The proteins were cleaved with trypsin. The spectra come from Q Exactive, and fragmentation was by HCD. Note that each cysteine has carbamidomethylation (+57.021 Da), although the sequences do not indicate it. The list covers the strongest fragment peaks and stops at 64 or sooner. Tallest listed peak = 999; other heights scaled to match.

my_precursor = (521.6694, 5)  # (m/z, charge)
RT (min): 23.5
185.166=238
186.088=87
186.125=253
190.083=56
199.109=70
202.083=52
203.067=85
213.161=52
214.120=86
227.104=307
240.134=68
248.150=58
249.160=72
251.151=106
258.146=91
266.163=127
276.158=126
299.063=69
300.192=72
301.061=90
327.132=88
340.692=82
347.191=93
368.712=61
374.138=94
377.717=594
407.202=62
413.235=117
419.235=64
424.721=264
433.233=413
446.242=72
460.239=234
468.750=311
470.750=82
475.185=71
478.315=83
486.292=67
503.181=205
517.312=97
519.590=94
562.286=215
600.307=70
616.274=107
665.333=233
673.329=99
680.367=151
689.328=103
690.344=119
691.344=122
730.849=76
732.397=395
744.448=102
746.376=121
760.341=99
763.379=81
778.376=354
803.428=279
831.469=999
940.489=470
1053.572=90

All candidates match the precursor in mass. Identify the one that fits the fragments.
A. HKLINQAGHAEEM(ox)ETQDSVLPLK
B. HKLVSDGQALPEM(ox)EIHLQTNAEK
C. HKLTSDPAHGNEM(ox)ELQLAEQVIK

B fits best.

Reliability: 99%
Marked peaks:
276.158  y2+
347.191  y3+
562.286  y5+
690.344  y6+
803.428  y7+
940.489  y8+
470.750  y8++
1053.572  y9+
665.333  y11++
778.376  y13++
266.163  b2+
478.315  b4+
680.367  b6+
340.692  b6++
433.233  b8++
468.750  b9++
258.146  y2-H2O+
746.376  y13-CH4SO++
248.150  b2-H2O+
424.721  b8-NH3++
460.239  b9-NH3++
300.192  LVS internal
374.138  PEM(ox) internal
503.181  PEM(ox)E internal